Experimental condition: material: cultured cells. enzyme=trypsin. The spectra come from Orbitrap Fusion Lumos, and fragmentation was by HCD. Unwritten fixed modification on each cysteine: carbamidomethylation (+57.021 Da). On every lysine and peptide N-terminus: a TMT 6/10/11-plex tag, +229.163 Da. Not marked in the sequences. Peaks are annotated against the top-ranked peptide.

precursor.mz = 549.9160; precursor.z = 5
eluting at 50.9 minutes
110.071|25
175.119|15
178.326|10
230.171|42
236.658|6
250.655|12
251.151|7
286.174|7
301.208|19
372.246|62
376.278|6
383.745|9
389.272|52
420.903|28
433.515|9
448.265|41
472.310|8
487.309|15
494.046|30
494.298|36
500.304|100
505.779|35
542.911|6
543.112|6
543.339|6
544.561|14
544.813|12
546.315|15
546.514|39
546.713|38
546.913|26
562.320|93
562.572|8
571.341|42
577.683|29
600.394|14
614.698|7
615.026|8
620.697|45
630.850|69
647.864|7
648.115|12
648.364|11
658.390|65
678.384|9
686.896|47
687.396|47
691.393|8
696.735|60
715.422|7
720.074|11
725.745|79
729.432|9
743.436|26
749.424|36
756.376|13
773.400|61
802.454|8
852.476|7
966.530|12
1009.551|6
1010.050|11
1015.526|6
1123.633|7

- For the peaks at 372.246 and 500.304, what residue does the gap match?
  The observed gap, 128.058, agrees with the residue mass of glutamine (Q), 128.059.

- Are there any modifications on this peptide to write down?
  The answer is no.

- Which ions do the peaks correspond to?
  175.119 (y1), 383.745 (y4(2+)), 448.265 (y5(2+)), 505.779 (y6(2+)), 1123.633 (y7), 562.320 (y7(2+)), 630.850 (y8(2+)), 420.903 (y8(3+)), 687.396 (y9(2+)), 577.683 (y10(3+)), 620.697 (y11(3+)), 658.390 (y12(3+)), 696.735 (y13(3+)), 725.745 (y14(3+)), 749.424 (y15(3+)), 301.208 (b1), 372.246 (b2), 500.304 (b3), 571.341 (b4), 773.400 (b6), 1015.526 (b8), 686.896 (b9(2+)), 743.436 (b10(2+)), 756.376 (b6-NH3), 678.384 (b9-NH3(2+)), 472.310 (a3), 546.315 (precursor-H2O(5+)), 546.514 (precursor-NH3(5+)), 251.151 (IH internal), 487.309 (EK internal), 600.394 (LEK internal), 715.422 (DLEK internal), 110.071 (H immonium), 230.171 (whole tag), 546.713 (precursor-NH3(5+) 13C), 546.913 (precursor-NH3(5+) 13C2)

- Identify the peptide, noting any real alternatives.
  AAQASDLEKIHLDEKSFR (confidence 0.99)

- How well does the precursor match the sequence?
  With a calculated m/z of 549.9159, the error comes to +0.2 ppm.

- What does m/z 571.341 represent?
  The peak at m/z 571.341 comes from b4, that is, the first 4 residues (AAQA), charge 1+.